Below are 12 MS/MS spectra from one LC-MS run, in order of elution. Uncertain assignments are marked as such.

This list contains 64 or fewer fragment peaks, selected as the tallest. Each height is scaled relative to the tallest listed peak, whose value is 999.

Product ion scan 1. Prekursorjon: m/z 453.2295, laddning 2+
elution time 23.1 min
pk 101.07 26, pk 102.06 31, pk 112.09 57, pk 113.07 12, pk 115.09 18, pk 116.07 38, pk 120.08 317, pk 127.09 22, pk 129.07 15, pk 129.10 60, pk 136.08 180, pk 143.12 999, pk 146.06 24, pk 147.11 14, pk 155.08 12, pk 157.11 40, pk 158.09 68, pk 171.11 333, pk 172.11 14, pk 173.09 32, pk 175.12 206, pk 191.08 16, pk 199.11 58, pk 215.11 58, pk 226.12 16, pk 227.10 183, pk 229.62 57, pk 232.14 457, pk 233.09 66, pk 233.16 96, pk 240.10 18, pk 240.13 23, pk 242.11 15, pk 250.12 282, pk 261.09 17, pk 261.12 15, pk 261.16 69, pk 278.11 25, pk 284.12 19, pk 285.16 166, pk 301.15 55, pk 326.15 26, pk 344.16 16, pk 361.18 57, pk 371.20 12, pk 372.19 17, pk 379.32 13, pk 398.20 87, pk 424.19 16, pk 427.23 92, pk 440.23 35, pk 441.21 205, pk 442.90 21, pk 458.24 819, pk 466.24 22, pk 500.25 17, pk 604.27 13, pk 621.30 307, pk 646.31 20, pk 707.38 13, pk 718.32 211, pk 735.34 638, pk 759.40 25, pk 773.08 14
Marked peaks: 175.12 y(1) +R; 232.14 y(2) +G; 361.18 y(3) +E; 458.24 y(4) +P; 229.62 y(4) 2+; 621.30 y(5) +Y; 735.34 y(6) +N; 171.11 b(2) +AV; 285.16 b(3) +N; 157.11 y(1)-H2O; 158.09 y(1)-NH3; 215.11 y(2)-NH3; 344.16 y(3)-NH3; 440.23 y(4)-H2O; 441.21 y(4)-NH3; 604.27 y(5)-NH3; 718.32 y(6)-NH3; 143.12 a(2); 199.11 internal-PE-CO; 227.10 internal-PE; 250.12 internal-NY-CO; 261.12 internal-YP; 278.11 internal-NY; 284.12 internal-PEG; 102.06 immonium E; 112.09 immonium R-NH3; 136.08 immonium Y
Proposed peptide: AVNYPEGR (confidence 0.99)
Chemical formula: C39H60N12O13
Monoisotopic mass: 904.4403 Da
Explained intensity: 80%
Bond coverage: 6 of 7
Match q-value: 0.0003

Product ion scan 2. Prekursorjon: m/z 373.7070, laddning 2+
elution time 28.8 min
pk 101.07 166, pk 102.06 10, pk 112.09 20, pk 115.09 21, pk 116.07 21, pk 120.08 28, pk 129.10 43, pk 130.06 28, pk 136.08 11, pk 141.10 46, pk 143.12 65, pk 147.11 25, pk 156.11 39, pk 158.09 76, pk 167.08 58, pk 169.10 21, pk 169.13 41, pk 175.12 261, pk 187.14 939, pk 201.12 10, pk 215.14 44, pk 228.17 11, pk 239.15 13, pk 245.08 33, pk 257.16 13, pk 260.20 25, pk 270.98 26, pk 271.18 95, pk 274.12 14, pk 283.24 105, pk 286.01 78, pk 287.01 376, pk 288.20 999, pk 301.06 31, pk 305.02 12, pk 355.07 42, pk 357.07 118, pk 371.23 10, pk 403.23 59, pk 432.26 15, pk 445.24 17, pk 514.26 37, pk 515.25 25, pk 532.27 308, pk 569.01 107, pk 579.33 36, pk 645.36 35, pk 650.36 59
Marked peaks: 147.11 y(1) +K; 532.27 y(5); 645.36 y(6) +I; 215.14 b(2) +TI; 129.10 y(1)-H2O; 514.26 y(5)-H2O; 515.25 y(5)-NH3; 187.14 a(2)
Proposed peptide: TIVDNGK (confidence 0.70); alternatively another sequence or form (confidence 0.30)

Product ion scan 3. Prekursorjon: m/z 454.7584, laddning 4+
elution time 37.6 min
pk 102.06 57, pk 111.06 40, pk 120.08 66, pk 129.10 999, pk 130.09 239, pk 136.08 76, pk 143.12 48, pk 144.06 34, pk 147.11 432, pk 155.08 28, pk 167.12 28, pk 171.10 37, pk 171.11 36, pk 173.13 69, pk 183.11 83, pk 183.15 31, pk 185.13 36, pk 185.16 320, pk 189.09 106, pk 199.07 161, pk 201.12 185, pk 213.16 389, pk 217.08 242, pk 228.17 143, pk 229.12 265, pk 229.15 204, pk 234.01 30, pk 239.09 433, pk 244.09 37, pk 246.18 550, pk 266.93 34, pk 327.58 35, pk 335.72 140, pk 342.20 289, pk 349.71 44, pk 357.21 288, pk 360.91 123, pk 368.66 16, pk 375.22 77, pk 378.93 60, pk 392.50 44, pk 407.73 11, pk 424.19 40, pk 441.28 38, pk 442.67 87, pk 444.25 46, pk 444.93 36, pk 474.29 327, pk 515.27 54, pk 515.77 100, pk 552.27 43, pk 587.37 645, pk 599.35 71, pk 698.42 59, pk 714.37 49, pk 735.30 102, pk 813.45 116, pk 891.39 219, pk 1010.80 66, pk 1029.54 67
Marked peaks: 147.11 y(1) +K; 246.18 y(2) +V; 375.22 y(3) +E; 474.29 y(4) +V; 587.37 y(5) +L; 228.17 b(2) +VK; 599.35 b(6); 698.42 b(7) +V; 349.71 b(7) 2+; 813.45 b(8) +D; 1029.54 b(10) +TD; 515.27 b(10) 2+; 129.10 y(1)-H2O; 130.09 y(1)-NH3; 229.15 y(2)-NH3; 357.21 y(3)-H2O; 244.09 internal-GDA; 342.20 internal-LVE; 102.06 immonium E
Proposed peptide: VKKGDAVDTDTVLVEVK (confidence 0.99)
Chemical formula: C79H138N20O28
Monoisotopic mass: 1814.9989 Da
Explained intensity: 54%
Bond coverage: 10 of 16
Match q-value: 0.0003

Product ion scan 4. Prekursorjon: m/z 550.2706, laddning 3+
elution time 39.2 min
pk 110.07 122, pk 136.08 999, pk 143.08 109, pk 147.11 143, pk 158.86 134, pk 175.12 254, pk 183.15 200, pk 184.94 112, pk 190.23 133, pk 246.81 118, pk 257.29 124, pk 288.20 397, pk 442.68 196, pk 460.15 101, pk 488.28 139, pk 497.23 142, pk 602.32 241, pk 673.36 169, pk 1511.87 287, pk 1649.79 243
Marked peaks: 175.12 y(1) +R; 288.20 y(2) +L; 488.28 y(4) +AE; 602.32 y(5) +N; 673.36 y(6) +A; 497.23 b(5); 183.15 a(2); 136.08 immonium Y
Proposed peptide: LPDNGTYTNANAELR (confidence 0.90)
Chemical formula: C69H109N21O26
Monoisotopic mass: 1647.7853 Da
Explained intensity: 58%
Bond coverage: 6 of 14
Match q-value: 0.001

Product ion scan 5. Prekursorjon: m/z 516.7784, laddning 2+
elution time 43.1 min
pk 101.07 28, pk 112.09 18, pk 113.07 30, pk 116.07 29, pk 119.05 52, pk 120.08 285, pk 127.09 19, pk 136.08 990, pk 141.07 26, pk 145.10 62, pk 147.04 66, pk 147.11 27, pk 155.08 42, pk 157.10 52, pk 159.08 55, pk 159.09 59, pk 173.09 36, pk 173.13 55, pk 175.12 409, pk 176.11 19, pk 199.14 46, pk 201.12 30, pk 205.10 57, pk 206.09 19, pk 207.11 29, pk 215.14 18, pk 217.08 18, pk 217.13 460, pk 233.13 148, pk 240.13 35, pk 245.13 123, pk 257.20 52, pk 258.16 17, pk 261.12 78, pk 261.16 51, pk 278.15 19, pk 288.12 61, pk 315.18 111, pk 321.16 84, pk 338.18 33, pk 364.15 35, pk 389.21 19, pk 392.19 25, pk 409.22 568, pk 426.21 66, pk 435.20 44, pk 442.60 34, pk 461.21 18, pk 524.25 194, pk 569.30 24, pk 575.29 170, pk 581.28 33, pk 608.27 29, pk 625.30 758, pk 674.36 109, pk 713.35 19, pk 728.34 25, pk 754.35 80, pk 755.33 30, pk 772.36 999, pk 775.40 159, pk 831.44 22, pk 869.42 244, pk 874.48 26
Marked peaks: 175.12 y(1) +R; 389.21 y(3) +VD; 575.29 y(4) +W; 674.36 y(5) +V; 775.40 y(6) +T; 874.48 y(7) +V; 159.08 b(2) +GT; 141.07 b(2)-H2O; 240.13 b(3)-H2O; 112.09 immonium R-NH3; 159.09 immonium W
Proposed peptide: GTVTVWVDR (confidence 0.90)
Chemical formula: C46H73N13O14
Monoisotopic mass: 1031.5400 Da
Explained intensity: 14%
Bond coverage: 6 of 8
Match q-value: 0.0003
Apparently also in the isolation window: YPFTDAYR [z=2] - 261.12 b(2); 338.18 y(2); 409.22 y(3); 625.30 y(5); 772.36 y(6); 869.42 y(7)

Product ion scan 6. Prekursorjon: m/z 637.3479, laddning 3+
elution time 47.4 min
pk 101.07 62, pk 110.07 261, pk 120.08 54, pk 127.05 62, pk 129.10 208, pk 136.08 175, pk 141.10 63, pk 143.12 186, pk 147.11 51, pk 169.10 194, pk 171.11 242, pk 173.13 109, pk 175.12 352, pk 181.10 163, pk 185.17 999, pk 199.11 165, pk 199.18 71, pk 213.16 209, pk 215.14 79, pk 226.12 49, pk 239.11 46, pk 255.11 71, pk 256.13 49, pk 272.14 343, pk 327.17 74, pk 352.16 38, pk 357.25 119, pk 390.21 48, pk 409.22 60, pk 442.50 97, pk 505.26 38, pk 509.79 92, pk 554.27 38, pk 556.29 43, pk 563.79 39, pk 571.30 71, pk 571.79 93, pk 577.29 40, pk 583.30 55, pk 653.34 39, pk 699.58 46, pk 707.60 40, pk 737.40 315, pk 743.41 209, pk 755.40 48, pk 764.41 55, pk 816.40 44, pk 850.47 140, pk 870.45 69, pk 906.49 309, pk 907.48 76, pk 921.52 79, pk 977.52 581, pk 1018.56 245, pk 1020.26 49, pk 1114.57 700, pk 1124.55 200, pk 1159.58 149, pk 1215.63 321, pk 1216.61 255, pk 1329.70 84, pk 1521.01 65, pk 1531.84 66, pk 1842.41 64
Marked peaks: 175.12 y(1) +R; 743.41 y(6); 906.49 y(7) +Y; 977.52 y(8) +A; 1114.57 y(9) +H; 1215.63 y(10) +T; 213.16 b(2) +LV; 755.40 y(13)-NH3 2+; 185.17 a(2); 171.11 internal-PT-CO; 181.10 internal-PT-H2O; 199.11 internal-PT; 215.14 internal-TL; 239.11 internal-TH; 101.07 immonium Q; 110.07 immonium H; 136.08 immonium Y
Proposed peptide: LVGNPTLTHAYNQLNVR (confidence 0.90)
Chemical formula: C84H136N26O25
Monoisotopic mass: 1909.0170 Da
Explained intensity: 52%
Bond coverage: 7 of 16
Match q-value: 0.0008

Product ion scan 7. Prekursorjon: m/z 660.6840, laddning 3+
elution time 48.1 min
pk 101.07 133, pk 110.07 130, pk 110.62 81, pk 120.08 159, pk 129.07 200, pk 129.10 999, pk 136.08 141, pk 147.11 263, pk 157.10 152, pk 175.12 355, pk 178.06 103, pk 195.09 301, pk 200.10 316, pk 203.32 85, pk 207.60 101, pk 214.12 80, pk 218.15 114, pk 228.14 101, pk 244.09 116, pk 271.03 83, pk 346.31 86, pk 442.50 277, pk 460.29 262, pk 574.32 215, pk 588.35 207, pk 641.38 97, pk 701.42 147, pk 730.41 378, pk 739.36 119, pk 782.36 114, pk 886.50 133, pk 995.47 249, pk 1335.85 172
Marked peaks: 147.11 y(1) +K; 218.15 y(2) +A; 574.32 y(5) +INE; 730.41 y(7) +GV; 886.50 y(9) +GV; 157.10 b(2) +GV; 739.36 b(7); 995.47 b(11); 129.10 a(2); 101.07 internal-AG-CO; 129.07 internal-AG; 200.10 internal-AAG; 214.12 internal-AAA; 228.14 internal-IN; 244.09 internal-NE; 110.07 immonium H
Proposed peptide: GVTC(+57.02)IHAAAGGVGVGVINEAK (confidence 0.90)
Chemical formula: C84H142N26O27S
Monoisotopic mass: 1979.0258 Da
Explained intensity: 57%
Bond coverage: 8 of 20
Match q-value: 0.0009

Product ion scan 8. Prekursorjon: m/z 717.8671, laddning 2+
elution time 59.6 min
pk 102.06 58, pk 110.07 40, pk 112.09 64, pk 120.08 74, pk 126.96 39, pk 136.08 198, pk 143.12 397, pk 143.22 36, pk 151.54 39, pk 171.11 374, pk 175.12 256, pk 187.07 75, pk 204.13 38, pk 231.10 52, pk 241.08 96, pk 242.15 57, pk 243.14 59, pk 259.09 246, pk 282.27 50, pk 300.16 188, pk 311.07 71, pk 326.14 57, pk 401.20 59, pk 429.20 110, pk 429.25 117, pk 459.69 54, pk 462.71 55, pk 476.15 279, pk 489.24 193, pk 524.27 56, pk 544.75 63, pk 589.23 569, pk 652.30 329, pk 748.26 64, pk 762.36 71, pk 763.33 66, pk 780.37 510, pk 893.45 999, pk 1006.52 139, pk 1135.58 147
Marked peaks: 175.12 y(1) +R; 489.24 y(5); 652.30 y(6) +Y; 780.37 y(7) +Q; 893.45 y(8) +I; 1006.52 y(9) +I; 1135.58 y(10) +E; 171.11 b(2) +GL; 300.16 b(3) +E; 429.20 b(4) +E; 762.36 y(7)-H2O; 763.33 y(7)-NH3; 524.27 b(5)-H2O; 143.12 a(2); 401.20 a(4); 187.07 internal-GE; 231.10 internal-EE-CO; 241.08 internal-EE-H2O; 242.15 internal-IQ; 243.14 internal-LE; 259.09 internal-EE; 102.06 immonium E; 112.09 immonium R-NH3; 136.08 immonium Y
Proposed peptide: GLEEIIQYGAGER (confidence 0.99)
Chemical formula: C62H99N17O22
Monoisotopic mass: 1433.7151 Da
Explained intensity: 74%
Bond coverage: 8 of 12
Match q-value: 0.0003

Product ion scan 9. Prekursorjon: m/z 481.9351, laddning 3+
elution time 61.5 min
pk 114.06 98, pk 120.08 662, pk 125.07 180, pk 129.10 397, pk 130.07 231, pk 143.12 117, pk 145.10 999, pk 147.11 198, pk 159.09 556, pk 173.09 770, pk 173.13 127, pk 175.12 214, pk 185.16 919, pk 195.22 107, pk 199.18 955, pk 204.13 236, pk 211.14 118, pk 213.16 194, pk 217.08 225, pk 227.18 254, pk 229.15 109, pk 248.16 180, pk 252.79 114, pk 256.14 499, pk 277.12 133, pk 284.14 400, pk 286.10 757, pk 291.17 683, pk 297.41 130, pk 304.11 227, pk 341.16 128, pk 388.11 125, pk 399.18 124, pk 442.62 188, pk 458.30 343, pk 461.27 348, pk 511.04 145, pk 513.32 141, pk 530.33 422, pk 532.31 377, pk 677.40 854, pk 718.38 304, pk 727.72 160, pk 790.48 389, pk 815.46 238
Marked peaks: 147.11 y(1) +K; 204.13 y(2) +G; 291.17 y(3) +S; 461.27 y(5) +GI; 532.31 y(6) +A; 718.38 y(7) +W; 227.18 b(2) +LI; 129.10 y(1)-H2O; 199.18 a(2); 286.10 internal-TDS-H2O; 304.11 internal-TDS; 159.09 immonium W
Proposed peptide: LITDSVPWAGISGK (confidence 0.99)
Chemical formula: C66H106N16O20
Monoisotopic mass: 1442.7769 Da
Explained intensity: 35%
Bond coverage: 7 of 13
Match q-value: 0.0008

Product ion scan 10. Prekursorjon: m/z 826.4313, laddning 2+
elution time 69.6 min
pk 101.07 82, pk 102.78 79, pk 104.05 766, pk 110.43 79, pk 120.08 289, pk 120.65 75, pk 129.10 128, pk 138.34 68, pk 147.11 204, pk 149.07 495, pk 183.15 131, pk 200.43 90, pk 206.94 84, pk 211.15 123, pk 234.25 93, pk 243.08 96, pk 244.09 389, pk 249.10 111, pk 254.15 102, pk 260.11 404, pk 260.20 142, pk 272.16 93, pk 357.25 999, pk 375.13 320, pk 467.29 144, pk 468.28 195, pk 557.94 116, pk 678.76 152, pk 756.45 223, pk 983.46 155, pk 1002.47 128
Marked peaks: 147.11 y(1) +K; 260.20 y(2) +L; 357.25 y(3) +P; 756.45 y(7); 260.11 b(2) +MQ; 375.13 b(3) +D; 129.10 y(1)-H2O; 468.28 y(4)-NH3; 243.08 b(2)-NH3; 183.15 internal-PL-CO; 211.15 internal-PL; 244.09 internal-QD; 101.07 immonium Q; 104.05 immonium M; 120.08 immonium F
Proposed peptide: MQDFNFIGTLQPLK (confidence 0.90)
Chemical formula: C76H118N18O21S
Monoisotopic mass: 1650.8440 Da
Explained intensity: 69%
Bond coverage: 6 of 13
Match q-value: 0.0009

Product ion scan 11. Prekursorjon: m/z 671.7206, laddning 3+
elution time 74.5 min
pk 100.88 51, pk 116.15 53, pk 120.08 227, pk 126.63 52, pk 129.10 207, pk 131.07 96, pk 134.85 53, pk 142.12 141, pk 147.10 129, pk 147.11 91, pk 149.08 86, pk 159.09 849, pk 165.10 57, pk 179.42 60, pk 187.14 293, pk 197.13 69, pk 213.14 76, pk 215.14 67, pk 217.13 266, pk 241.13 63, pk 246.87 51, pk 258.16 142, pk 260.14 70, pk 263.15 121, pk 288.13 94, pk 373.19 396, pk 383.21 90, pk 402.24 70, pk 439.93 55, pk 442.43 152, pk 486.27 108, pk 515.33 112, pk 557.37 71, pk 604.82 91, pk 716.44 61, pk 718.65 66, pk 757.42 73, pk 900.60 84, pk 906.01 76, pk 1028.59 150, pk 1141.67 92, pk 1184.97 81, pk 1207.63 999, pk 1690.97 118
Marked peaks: 147.11 y(1) +K; 187.14 y(3) 2+ +LL; 557.37 y(5) +SP; 1028.59 y(9); 1141.67 y(10) +L; 757.42 y(13) 2+ +PFQ; 215.14 b(2) +IT; 129.10 y(1)-H2O; 197.13 b(2)-H2O; 383.21 b(3)-H2O; 373.19 internal-PFQ; 486.27 internal-PFQL; 120.08 immonium F; 159.09 immonium W
Proposed peptide: ITWVPFQLIDKDSPLLK (confidence 0.90)
Chemical formula: C97H153N21O25
Monoisotopic mass: 2012.1346 Da
Explained intensity: 43%
Bond coverage: 7 of 16
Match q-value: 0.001

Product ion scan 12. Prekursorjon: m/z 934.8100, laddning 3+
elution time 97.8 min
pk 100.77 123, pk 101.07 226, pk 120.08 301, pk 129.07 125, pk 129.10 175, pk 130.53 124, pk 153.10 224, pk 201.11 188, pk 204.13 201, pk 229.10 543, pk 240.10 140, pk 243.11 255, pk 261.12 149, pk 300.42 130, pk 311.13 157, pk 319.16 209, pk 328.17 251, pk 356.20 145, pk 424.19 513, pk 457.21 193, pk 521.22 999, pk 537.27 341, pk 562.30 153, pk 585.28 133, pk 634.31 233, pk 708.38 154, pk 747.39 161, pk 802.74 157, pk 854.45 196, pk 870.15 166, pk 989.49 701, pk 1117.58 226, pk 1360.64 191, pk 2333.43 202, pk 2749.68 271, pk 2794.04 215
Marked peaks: 204.13 y(2) +GK; 319.16 y(3) +D; 521.22 y(5) +SD; 634.31 y(6) +I; 747.39 y(7) +L; 989.49 y(10) +GGQ; 261.12 b(2) +YP; 424.19 b(3) +Y; 129.10 y(1)-H2O; 201.11 internal-PM-CO; 229.10 internal-PM; 243.11 internal-GGQ; 328.17 internal-VPM; 356.20 internal-QLGG; 457.21 internal-PMVE; 537.27 internal-PYYL; 101.07 immonium Q; 120.08 immonium F
Proposed peptide: YPYYLVAFVPMVEQLGGQLISDDGK (confidence 0.90)
Chemical formula: C131H196N28O38S
Monoisotopic mass: 2801.3986 Da
Explained intensity: 65%
Bond coverage: 8 of 24
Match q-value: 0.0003

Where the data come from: Protease used: trypsin. Instrument: Q Exactive.